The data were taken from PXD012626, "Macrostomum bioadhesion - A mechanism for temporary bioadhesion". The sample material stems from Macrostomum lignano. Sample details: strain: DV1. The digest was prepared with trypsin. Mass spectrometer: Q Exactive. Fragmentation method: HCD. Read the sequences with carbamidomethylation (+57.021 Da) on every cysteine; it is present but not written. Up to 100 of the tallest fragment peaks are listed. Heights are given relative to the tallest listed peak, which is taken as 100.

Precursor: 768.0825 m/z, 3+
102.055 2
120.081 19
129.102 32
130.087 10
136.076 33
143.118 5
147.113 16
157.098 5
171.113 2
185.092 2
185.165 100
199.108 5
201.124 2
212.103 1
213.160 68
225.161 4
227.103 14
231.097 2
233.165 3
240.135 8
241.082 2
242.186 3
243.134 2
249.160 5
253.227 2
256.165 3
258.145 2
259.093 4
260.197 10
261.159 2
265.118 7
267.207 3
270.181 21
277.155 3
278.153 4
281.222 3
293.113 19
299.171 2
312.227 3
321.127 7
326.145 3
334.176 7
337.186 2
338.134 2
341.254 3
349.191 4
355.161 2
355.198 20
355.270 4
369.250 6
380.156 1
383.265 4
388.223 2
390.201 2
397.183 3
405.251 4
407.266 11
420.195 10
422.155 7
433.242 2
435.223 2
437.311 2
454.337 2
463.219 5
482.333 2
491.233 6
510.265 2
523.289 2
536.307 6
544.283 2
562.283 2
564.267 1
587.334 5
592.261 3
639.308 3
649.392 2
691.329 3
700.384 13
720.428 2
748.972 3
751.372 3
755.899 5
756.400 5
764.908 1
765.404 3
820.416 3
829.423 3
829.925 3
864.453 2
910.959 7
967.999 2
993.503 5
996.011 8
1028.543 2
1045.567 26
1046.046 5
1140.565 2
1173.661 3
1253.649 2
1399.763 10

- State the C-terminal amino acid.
  K, that is, lysine.

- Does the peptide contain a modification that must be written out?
  Modifications to report: none.

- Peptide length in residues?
  20 residues long.

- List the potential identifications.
  VLVGLYEEPEKPNNALEFLK (high, 99%)

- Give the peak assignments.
  - 147.113: y1
- 260.197: y2
- 407.266: y3
- 536.307: y4
- 649.392: y5
- 720.428: y6
- 1045.567: y9
- 523.289: y9++
- 1173.661: y10
- 587.334: y10++
- 1399.763: y12
- 700.384: y12++
- 764.908: y13++
- 829.423: y14++
- 910.959: y15++
- 996.011: y17++
- 213.160: b2
- 312.227: b3
- 369.250: b4
- 482.333: b5
- 129.102: y1-H2O
- 130.087: y1-NH3
- 242.186: y2-H2O
- 1028.543: y9-NH3
- 755.899: y13-H2O++
- 820.416: y14-H2O++
- 185.165: a2
- 341.254: a4
- 454.337: a5
- 143.118: internal GL-CO
- 157.098: internal VG
- 171.113: internal GL
- 199.108: internal EP-CO
- 212.103: internal PN
- 227.103: internal EP
- 231.097: internal EE-CO
- 233.165: internal FL-CO
- 240.135: internal EK-H2O
- 241.082: internal EE-H2O
- 243.134: internal LE
- 249.160: internal LY-CO
- 258.145: internal EK
- 259.093: internal EE
- 261.159: internal FL
- 265.118: internal YE-CO
- 270.181: internal LVG
- 277.155: internal LY
- 293.113: internal YE
- 299.171: internal NAL
- 326.145: internal PNN
- 334.176: internal GLY
- 337.186: internal PEK-H2O
- 355.198: internal PEK
- 383.265: internal LVGL
- 390.201: internal LEF
- 397.183: internal PNNA
- 422.155: internal YEE
- 433.242: internal VGLY
- 463.219: internal GLYE
- 510.265: internal PNNAL
- 639.308: internal PNNALE
- 102.055: Imm-E
- 120.081: Imm-F
- 136.076: Imm-Y
- 756.400: y13-H2O++ iso1
- 829.925: y14++ iso1

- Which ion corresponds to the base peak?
  m/z 185.165: a2, the first 2 residues (VL), charge 1+, minus CO.